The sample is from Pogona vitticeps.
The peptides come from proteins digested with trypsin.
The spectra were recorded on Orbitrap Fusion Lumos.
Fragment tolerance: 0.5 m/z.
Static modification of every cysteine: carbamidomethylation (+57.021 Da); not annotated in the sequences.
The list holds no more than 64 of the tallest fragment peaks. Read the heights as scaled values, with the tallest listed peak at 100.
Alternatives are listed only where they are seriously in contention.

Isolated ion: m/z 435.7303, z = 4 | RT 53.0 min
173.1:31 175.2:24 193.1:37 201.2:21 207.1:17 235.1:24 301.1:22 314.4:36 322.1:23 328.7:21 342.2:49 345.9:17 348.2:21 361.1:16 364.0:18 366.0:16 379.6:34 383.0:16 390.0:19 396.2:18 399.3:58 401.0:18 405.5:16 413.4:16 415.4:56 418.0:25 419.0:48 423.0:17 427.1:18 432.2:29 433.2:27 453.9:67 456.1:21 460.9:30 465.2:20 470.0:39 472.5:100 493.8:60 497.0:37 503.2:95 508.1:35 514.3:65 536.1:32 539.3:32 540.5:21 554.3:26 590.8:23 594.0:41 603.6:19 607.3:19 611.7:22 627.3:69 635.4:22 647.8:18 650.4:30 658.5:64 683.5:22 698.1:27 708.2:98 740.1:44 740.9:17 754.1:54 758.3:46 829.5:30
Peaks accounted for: 175.2 -> y1+ +R | 399.3 -> y3+ +HS | 514.3 -> y4+ +D | 627.3 -> y5+ +L | 758.3 -> y6+ +M | 829.5 -> y7+ +A | 415.4 -> y7++ | 497.0 -> y8++ +Y | 342.2 -> b3+ +GRQ | 536.1 -> b5+ +PP | 635.4 -> b6+ +V | 740.1 -> b13++ | 493.8 -> b13+++
Potential peptides: {"GRQPPVLYAMLDHSR": "high"}
Mass error: -0.9 ppm
Share of listed intensity explained: 28%
Bonds covered: 11 of 14
Source protein: Myelin protein P0 (MPZ, A0A6J0U461)
Protein positions: 212-226
Protein's organism: Pogona vitticeps
Precursor neutral mass: 1738.892 Da